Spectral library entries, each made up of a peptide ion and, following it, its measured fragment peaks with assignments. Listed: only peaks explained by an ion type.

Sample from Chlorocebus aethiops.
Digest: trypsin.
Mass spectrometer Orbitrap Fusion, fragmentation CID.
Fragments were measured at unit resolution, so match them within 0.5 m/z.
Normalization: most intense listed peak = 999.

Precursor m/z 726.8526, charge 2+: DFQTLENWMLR
288.16 122 y_2
419.24 289 y_3
492.27 175 b_4
595.88 415 y_9^2
719.37 263 y_5
848.42 999 y_6 or b_7
961.47 247 y_7
1034.47 186 b_8
1062.60 342 y_8
1063.50 191 y_8 13C
1148.55 131 b_9-NH3
1165.46 228 b_9
1166.48 132 b_9 13C
1278.57 227 b_10
1279.61 143 b_10 13C
Assignment confidence: 99%